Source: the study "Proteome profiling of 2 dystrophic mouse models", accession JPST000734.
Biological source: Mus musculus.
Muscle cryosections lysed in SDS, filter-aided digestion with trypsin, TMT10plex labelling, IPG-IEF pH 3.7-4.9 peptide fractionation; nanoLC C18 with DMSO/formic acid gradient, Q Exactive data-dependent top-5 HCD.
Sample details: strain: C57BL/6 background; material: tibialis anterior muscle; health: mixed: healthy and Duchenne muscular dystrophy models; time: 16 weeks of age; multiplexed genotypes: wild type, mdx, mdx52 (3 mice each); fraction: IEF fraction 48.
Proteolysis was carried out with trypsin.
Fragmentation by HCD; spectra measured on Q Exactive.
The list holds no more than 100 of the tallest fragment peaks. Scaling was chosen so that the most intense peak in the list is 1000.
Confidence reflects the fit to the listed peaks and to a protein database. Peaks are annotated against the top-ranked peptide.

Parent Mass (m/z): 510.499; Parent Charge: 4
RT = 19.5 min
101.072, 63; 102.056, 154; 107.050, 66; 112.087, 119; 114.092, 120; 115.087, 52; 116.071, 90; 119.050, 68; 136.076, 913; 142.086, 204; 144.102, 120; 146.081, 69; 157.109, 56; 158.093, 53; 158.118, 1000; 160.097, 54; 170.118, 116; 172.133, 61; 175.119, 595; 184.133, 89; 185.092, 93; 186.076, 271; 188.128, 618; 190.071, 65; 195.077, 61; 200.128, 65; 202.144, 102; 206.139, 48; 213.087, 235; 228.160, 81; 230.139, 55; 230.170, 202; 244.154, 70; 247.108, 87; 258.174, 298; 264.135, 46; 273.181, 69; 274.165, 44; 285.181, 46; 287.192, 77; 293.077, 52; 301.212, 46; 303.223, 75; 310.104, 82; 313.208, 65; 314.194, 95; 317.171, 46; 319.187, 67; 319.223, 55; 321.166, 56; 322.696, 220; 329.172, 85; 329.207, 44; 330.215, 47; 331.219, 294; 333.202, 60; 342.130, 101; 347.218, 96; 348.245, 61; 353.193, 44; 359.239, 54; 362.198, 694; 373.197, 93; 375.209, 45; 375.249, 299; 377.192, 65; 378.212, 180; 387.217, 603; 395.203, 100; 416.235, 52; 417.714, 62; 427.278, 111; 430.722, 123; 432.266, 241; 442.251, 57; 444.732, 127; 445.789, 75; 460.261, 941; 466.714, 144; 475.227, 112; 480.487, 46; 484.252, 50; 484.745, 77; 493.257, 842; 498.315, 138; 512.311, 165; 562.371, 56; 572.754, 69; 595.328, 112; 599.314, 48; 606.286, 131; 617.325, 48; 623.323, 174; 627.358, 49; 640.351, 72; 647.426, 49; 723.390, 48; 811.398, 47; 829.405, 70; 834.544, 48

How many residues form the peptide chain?
Number of residues: 15.

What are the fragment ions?
175.119  y1
331.219  y2
258.174  y4++
322.696  y5++
387.217  y6++
444.732  y7++
493.257  y8++
329.172  y8+++
287.192  b1
157.109  y1-H2O
158.093  y1-NH3
313.208  y2-H2O
314.194  y2-NH3
427.278  y3-NH3
498.315  y4-NH3
627.358  y5-NH3
378.212  y6-H2O++
484.252  y8-H2O++
484.745  y8-NH3++
606.286  y10-NH3++
342.130  internal PDE
101.072  Q immonium
102.056  E immonium
112.087  R-NH3 immonium
136.076  Y immonium
230.170  intact tag

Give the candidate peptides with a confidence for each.
[+229.1629]-GTEYMQDPDEEALRR, very strong, 99%

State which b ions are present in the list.
b1.

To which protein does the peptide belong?
LIM domain-binding protein 3 (Ldb3, Q9JKS4), residues 280 to 294.